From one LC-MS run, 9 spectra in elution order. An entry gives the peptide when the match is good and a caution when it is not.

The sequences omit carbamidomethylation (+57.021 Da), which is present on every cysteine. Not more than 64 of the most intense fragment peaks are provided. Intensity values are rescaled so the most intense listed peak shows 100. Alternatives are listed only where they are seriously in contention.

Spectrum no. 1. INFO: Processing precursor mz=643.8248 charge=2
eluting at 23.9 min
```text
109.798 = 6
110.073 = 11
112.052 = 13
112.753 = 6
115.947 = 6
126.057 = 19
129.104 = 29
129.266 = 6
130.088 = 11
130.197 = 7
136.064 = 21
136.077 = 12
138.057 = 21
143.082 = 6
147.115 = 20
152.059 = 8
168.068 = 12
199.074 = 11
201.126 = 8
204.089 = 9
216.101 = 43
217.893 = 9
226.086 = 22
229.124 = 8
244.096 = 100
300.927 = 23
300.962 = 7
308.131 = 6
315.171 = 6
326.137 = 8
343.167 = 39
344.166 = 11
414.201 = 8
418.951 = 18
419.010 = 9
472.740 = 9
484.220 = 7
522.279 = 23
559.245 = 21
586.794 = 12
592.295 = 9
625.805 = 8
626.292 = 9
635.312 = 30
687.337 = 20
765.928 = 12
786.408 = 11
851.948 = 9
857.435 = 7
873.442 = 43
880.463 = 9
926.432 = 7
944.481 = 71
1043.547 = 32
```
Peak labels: [(147.115, "y_1"), (315.171, "y_3"), (559.245, "y_5"), (687.337, "y_6"), (344.166, "y_6(2+)"), (786.408, "y_7"), (873.442, "y_8"), (944.481, "y_9"), (472.740, "y_9(2+)"), (1043.547, "y_10"), (522.279, "y_10(2+)"), (586.794, "y_11(2+)"), (244.096, "b_2"), (343.167, "b_3"), (414.201, "b_4"), (857.435, "b_8"), (129.104, "y_1-H2O"), (130.088, "y_1-NH3"), (226.086, "b_2-H2O"), (326.137, "b_3-NH3"), (216.101, "a_2"), (635.312, "prec-NH3(2+)")]
Candidates: {"NEVASVKEDGE[Dehydrated]K": "60%", "NEVASVKED[Dehydrated]GEK": "25%", "NEVASVKE[Dehydrated]DGEK": "5%"}
Positional isomers that this scan does not fully resolve.
From protein: Large ribosomal subunit protein bL17 (rplQ, A0A2R7ZTY5)

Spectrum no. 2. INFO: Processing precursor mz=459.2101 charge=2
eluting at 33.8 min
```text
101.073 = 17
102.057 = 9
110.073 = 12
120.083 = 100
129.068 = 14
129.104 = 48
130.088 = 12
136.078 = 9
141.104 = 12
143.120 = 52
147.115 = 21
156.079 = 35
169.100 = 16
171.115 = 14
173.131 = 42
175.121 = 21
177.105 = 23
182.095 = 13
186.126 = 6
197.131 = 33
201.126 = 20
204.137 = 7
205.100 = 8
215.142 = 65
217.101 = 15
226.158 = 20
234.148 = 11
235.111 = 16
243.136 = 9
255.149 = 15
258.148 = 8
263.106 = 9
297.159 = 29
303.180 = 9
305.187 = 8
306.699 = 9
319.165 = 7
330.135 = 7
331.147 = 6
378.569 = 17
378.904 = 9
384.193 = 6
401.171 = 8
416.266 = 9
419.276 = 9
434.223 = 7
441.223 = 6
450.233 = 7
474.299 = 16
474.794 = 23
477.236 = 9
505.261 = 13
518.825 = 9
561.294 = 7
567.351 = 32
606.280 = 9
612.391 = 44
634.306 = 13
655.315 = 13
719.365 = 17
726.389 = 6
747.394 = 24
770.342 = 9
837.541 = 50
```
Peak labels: [(156.079, "y_1"), (255.149, "y_2"), (384.193, "y_3"), (655.315, "y_6"), (770.342, "y_7"), (263.106, "b_2"), (235.111, "a_2"), (102.057, "immonium E"), (110.073, "immonium H"), (120.083, "immonium F")]
Candidates: {"FDGDVEVH": "70%"}

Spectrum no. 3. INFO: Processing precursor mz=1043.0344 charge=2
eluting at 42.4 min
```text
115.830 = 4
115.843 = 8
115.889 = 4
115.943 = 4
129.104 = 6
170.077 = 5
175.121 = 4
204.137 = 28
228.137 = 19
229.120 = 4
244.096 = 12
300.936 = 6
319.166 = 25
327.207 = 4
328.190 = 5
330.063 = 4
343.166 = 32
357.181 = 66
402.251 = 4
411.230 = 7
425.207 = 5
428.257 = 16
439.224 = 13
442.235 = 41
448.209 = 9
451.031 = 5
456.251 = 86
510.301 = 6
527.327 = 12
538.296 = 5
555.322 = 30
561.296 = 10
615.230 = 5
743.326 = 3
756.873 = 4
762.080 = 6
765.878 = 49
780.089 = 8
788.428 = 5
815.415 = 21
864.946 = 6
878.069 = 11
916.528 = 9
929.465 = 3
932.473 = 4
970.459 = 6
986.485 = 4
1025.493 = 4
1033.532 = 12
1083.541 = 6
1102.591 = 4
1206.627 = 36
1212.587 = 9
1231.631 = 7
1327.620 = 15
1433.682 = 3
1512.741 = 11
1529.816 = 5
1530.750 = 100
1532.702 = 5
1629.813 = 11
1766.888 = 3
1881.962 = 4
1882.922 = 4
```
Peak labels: [(204.137, "y_2"), (319.166, "y_3"), (448.209, "y_4"), (561.296, "y_5"), (788.428, "y_7"), (916.528, "y_8"), (1102.591, "y_10"), (1231.631, "y_11"), (1433.682, "y_13"), (1530.750, "y_14"), (765.878, "y_14(2+)"), (1629.813, "y_15"), (815.415, "y_15(2+)"), (864.946, "y_16(2+)"), (929.465, "y_17(2+)"), (986.485, "y_18(2+)"), (228.137, "b_2"), (357.181, "b_3"), (456.251, "b_4"), (555.322, "b_5"), (1766.888, "b_16"), (129.104, "y_1-H2O"), (1512.741, "y_14-H2O"), (756.873, "y_14-H2O(2+)"), (439.224, "b_4-NH3"), (538.296, "b_5-NH3"), (932.473, "b_17-H2O(2+)"), (428.257, "a_4"), (527.327, "a_5"), (229.120, "internal EV"), (244.096, "internal NE"), (328.190, "internal EVV"), (343.166, "internal NEV"), (442.235, "internal NEVV"), (615.230, "internal PSDEAD")]
Candidates: {"INEVVPSDEADKNILEN[Deamidated]GK": "99%"}
Chemical formula: C88H145N23O35; Calculated monoisotopic mass: 2084.0273 Da

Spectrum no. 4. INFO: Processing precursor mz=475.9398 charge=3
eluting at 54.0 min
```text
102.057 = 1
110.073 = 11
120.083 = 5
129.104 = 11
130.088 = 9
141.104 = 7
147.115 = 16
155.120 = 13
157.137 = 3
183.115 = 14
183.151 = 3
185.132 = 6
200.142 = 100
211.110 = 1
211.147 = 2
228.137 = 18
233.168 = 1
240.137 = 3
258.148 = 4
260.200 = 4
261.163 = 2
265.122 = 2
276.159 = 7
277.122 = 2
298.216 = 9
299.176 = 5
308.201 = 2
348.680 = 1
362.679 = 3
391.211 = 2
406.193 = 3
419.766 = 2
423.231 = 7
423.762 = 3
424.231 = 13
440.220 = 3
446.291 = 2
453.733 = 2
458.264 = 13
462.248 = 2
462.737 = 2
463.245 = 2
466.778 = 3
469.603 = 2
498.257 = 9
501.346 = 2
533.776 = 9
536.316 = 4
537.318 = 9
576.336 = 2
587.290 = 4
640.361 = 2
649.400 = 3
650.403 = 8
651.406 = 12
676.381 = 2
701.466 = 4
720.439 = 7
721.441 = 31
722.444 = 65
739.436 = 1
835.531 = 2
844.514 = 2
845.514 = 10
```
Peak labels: [(147.115, "y_1"), (501.346, "y_5"), (228.137, "b_2"), (299.176, "b_3"), (462.737, "b_8(2+)"), (129.104, "y_1-H2O"), (130.088, "y_1-NH3"), (211.110, "b_2-NH3"), (453.733, "b_8-H2O(2+)"), (200.142, "a_2"), (469.603, "prec-H2O(3+)"), (298.216, "internal LIA"), (102.057, "immonium E")]
Candidates: {"NLAENRPEGLIAK with an M+1 precursor": "20%", "FQTTAQNKFVIK with an M+1 precursor": "10%"}
More than one sequence is compatible with the scan.

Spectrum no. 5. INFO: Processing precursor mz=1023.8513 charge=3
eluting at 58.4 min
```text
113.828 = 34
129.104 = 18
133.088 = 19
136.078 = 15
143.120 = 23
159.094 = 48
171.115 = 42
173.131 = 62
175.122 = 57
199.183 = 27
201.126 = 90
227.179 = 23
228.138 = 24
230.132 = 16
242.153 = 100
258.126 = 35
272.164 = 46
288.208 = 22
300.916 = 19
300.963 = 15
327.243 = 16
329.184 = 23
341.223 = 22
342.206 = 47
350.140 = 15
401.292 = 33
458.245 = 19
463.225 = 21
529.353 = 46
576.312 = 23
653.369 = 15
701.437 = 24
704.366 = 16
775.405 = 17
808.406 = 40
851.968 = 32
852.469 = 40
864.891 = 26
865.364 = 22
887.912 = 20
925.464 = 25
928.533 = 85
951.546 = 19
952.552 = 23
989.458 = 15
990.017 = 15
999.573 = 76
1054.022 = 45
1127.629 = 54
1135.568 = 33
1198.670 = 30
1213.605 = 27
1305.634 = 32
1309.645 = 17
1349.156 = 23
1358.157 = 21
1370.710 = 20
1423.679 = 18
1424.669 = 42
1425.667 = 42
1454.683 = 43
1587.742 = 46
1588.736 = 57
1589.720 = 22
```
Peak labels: [(175.122, "y_1"), (1454.683, "y_13"), (1054.022, "y_19(2+)"), (1135.568, "y_20(2+)"), (1213.605, "y_22(2+)"), (1358.157, "y_24(2+)"), (171.115, "b_2"), (242.153, "b_3"), (1305.634, "b_24(2+)"), (1349.156, "y_24-H2O(2+)"), (143.120, "a_2"), (272.164, "internal ALS"), (329.184, "internal AEK"), (653.369, "internal PQVAEK"), (136.078, "immonium Y"), (159.094, "immonium W")]
Candidates: {"GLALSW[Oxidation]GVYPQVAEKPSSTDDMFNLATR": "40%"}

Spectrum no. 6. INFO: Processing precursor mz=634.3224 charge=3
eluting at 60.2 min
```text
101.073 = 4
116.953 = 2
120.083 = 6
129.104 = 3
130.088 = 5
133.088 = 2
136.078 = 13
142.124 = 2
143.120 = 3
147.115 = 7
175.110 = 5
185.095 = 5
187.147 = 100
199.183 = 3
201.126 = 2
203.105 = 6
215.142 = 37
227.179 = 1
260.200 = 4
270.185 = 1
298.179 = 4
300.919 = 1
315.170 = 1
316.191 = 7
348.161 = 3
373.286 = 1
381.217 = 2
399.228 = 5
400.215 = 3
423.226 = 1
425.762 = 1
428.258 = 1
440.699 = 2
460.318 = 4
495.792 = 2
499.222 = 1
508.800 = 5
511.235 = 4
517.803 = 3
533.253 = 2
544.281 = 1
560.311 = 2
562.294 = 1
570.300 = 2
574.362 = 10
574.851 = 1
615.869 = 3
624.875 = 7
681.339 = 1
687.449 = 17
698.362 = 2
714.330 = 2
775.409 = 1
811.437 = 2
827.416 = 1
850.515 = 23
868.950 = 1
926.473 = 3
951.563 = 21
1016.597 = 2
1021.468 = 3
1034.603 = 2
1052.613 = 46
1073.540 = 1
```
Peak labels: [(147.115, "y_1"), (423.226, "y_3"), (570.300, "y_4"), (698.362, "y_5"), (811.437, "y_6"), (926.473, "y_7"), (1073.540, "y_8"), (868.950, "y_14(2+)"), (714.330, "b_6"), (827.416, "b_7"), (129.104, "y_1-H2O"), (130.088, "y_1-NH3"), (681.339, "y_5-NH3"), (101.073, "immonium Q"), (120.083, "immonium F"), (136.078, "immonium Y")]
Candidates: {"YGLEHNLFDIQFFEK with an M+1 precursor": "90%"}
Chemical formula: C91H126N20O25; Calculated monoisotopic mass: 1898.9203 Da; From protein: PadR family transcriptional regulator (CKN69_06530, A0A2R8A2V5)

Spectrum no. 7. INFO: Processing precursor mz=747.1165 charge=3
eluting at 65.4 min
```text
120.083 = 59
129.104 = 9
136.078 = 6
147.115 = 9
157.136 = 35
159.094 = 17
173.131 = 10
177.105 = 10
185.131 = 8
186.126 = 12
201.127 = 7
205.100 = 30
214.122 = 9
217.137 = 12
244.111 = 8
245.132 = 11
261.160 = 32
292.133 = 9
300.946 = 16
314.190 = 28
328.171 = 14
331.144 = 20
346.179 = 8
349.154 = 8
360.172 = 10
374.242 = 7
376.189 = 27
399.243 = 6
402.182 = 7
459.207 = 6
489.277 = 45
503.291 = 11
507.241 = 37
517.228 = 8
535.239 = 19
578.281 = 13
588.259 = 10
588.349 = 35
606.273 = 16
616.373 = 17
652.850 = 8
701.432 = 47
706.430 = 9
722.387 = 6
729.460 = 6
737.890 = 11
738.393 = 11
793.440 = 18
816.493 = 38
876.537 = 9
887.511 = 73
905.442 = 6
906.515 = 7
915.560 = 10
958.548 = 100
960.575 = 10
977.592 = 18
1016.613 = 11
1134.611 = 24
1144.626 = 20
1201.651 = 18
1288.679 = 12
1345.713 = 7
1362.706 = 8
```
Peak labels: [(147.115, "y_1"), (374.242, "y_3"), (503.291, "y_4"), (616.373, "y_5"), (729.460, "y_6"), (816.493, "y_7"), (915.560, "y_8"), (1016.613, "y_9"), (185.131, "b_2"), (706.430, "b_7"), (876.537, "b_9"), (977.592, "b_10"), (129.104, "y_1-H2O"), (157.136, "a_2"), (328.171, "internal TPF-H2O"), (346.179, "internal TPF"), (120.083, "immonium F")]
Candidates: {"AIGITHIGLTPFTVSLIENLK with an M+2 precursor": "99%"}
Chemical formula: C104H173N25O29; Calculated monoisotopic mass: 2236.2831 Da; From protein: Fatty acid-binding protein DegV (CKN69_09495, A0A7Z8CX10)

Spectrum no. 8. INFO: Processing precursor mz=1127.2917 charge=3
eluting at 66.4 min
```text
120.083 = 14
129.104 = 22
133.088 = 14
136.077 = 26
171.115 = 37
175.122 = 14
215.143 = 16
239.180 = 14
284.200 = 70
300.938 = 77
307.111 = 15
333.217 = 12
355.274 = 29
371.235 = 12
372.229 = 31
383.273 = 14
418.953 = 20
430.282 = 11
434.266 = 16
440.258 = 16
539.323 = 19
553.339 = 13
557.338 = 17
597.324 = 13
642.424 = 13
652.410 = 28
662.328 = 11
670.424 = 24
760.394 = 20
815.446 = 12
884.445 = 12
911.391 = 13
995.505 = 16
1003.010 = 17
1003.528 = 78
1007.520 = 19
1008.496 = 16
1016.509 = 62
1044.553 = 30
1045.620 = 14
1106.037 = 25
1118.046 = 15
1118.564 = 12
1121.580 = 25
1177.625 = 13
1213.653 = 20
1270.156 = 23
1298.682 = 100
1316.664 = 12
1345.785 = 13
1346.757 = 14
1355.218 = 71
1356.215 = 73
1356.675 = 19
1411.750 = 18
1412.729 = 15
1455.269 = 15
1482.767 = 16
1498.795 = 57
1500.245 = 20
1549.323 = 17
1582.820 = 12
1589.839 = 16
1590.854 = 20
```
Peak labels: [(333.217, "y_3"), (434.266, "y_4"), (597.324, "y_5"), (760.394, "y_6"), (1044.553, "y_9"), (1007.520, "y_17(2+)"), (1177.625, "y_20(2+)"), (1270.156, "y_22(2+)"), (1298.682, "y_23(2+)"), (1355.218, "y_24(2+)"), (1411.750, "y_25(2+)"), (1455.269, "y_26(2+)"), (1498.795, "y_27(2+)"), (171.115, "b_2"), (284.200, "b_3"), (383.273, "b_4"), (557.338, "b_6"), (670.424, "b_7"), (129.104, "y_1-H2O"), (539.323, "b_6-H2O"), (652.410, "b_7-H2O"), (355.274, "a_4"), (642.424, "a_7"), (371.235, "internal SILG"), (136.077, "immonium Y")]
Candidates: {"IGLVSSILGNALNLRPIISCNEQGVYYTVSK with an M+1 precursor": "99%"}
Chemical formula: C150H248N40O46S; Calculated monoisotopic mass: 3377.8017 Da

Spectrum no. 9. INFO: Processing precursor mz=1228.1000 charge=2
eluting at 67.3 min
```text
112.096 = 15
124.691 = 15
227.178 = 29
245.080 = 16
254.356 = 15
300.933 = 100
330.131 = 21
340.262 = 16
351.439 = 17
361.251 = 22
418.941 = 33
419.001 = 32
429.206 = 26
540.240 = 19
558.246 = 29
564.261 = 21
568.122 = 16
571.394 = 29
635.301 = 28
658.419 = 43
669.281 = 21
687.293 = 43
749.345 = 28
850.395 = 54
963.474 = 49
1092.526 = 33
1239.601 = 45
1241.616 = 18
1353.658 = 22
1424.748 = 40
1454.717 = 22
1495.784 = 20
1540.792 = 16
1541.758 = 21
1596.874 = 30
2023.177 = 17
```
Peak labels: [(564.261, "y_4"), (635.301, "y_5"), (749.345, "y_6"), (850.395, "y_7"), (963.474, "y_8"), (1092.526, "y_9"), (1239.601, "y_10"), (245.080, "b_2"), (429.206, "b_4"), (558.246, "b_5"), (687.293, "b_6"), (540.240, "b_5-H2O"), (669.281, "b_6-H2O"), (330.131, "internal AEE")]
Candidates: {"EDIAEEINSTLFEITNANM[Oxidation]QR with an M+1 precursor": "98%"}
Chemical formula: C102H164N28O40S; Calculated monoisotopic mass: 2453.1380 Da; From protein: 3'-5' exonuclease (CKN69_08465, A0A5F0MEL2)

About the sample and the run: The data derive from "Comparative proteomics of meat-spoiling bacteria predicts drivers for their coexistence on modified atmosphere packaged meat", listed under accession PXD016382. Recorded for this sample: material: bacterial cells; medium: meat simulation medium; time: exponential growth phase. Cleavage enzyme: trypsin. Note that the data were acquired on Q Exactive HF-X with HCD fragmentation.